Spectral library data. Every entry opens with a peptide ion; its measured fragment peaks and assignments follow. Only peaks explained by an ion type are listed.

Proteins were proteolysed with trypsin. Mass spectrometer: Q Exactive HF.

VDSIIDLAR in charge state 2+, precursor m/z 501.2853
157.109	37	y1-H2O
175.118	29	y1
187.107	42	a2
359.239	100	y3
474.261	41	y4
587.350	88	y5
787.467	59	y7
902.489	38	y8
Posterior probability: 99%

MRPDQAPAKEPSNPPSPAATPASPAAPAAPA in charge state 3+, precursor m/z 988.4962
169.097	65	y2-H2O
187.108	100	y2
238.118	8	internal SPA-H2O
240.134	58	y3-H2O
256.129	16	internal SPA
258.144	17	y3
271.122	8	b2-NH3
282.144	4	internal PPS
288.149	8	b2
311.170	6	y4-H2O
327.166	7	internal SPAA
337.186	6	internal PAAP
341.182	5	internal PAAT
357.176	4	internal TPAS
408.223	8	internal PAAPA
424.219	8	internal PSPAA
426.235	20	y5
450.236	4	internal PPSPA
479.263	6	internal PAAPAA
495.255	10	internal PASPAA
497.272	4	y6
500.228	19	b4
521.272	6	internal PPSPAA
628.294	3	b5
699.328	13	b6
867.406	4	b8
971.965	5	b19²⁺
995.507	4	b9
1022.497	6	b20²⁺
1106.543	4	b22²⁺
1124.549	12	b10
1269.614	3	b26²⁺
1394.678	3	a13
1422.689	14	b13
Posterior probability: 99%

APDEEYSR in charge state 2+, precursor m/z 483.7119
136.076	27	imm(Y)
141.102	39	a2
175.118	22	y1
185.093	31	internal PD-CO
213.087	26	internal PD
425.212	35	y3
554.256	36	y4
683.303	88	y5
798.321	100	y6
Posterior probability: 99%